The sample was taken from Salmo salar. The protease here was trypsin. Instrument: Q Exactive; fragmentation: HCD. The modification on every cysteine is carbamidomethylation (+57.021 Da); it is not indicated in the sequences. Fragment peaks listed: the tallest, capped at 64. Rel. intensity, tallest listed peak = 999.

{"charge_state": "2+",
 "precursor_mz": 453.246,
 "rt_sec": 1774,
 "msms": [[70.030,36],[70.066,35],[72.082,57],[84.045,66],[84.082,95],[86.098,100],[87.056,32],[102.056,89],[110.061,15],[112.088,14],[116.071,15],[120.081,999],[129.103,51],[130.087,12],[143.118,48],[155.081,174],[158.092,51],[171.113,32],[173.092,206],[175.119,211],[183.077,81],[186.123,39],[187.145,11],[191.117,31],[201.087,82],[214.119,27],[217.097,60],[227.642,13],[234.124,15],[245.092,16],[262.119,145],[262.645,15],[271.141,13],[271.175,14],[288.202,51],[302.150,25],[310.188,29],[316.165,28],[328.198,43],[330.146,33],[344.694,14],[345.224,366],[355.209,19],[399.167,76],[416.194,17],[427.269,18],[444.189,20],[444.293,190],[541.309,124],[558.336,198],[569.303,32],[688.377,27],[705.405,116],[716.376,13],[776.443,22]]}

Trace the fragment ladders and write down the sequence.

The precursor at m/z 453.246 with charge 2+ has a neutral mass of 904.477 Da.

The y ladder begins at 19.018 (water plus a proton) and is read from the C-terminus:
y1 175.119: +156.101 = R
y2 288.202: +113.083 = L/I
y3 345.224: +57.022 = G
y4 444.293: +99.069 = V
y5 558.336: +114.043 = N
y6 705.405: +147.069 = F
y7 776.443: +71.038 = A
Subtract the last y ion from the whole peptide (MH+): 129.04 = E

For the matched peptide, EAFNVGIR, the calculated mass is 904.477 Da. The masses do not tell L from I, so that choice is not read from the ladders.

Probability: 99%
Peak identities: y1 +R 175.12, y2 +I 288.20, y3 +G 345.22, y4 +V 444.29, y5 +N 558.34, y6 +F 705.41, y7 +A 776.44, b2 +EA 201.09, y1-NH3 158.09, y2-NH3 271.18, y3-NH3 328.20, y4-NH3 427.27, y5-NH3 541.31, y6-NH3 688.38, y6-NH3^2 344.69, b2-H2O 183.08, b3-H2O 330.15, b4-H2O 444.19, a1 102.06, a2 173.09, int(GI-CO) 143.12, int(GI) 171.11, int(NV-CO) 186.12, int(NV) 214.12, int(FN-CO) 234.12, int(FN) 262.12, int(NVG) 271.14, imm. V 72.08, imm. E-H2O 84.05, imm. L/I 86.10, imm. N 87.06, imm. R-NH3 112.09, imm. F 120.08